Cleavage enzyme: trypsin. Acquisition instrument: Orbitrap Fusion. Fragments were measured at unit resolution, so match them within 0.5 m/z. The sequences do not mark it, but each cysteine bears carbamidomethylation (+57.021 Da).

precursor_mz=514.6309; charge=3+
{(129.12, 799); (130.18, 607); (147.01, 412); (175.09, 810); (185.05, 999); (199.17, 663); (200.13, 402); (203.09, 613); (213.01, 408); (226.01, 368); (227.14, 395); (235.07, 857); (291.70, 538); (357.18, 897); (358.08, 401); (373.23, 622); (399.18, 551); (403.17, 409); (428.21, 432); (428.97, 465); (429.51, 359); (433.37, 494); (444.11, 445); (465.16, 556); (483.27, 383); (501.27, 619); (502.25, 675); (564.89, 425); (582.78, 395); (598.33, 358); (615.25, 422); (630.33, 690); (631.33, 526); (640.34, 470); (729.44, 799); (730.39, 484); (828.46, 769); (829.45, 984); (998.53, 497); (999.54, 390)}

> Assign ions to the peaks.
- 147.01: y1
- 373.23: y3
- 501.27: y4
- 630.33: y5
- 729.44: y6
- 828.46: y7
- 998.53: y9
- 444.11: y12^3+
- 129.12: y1-18
- 185.05: a2
- 615.25: b6 or y11^2+
- 730.39: y6 M+1
- 999.54: y9 M+1

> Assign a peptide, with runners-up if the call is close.
VLTTEAVVVEKPEK, high

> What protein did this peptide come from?
Chaperonin GroEL 1 (groEL1, Q119S1), residues 514 to 527.

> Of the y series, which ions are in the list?
y1, y3, y4, y5, y6, y7, y9 and y12.

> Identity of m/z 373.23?
The ion y3 gives the peak at m/z 373.23; it corresponds to the last 3 residues (PEK), charge 1+.

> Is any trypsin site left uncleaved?
No.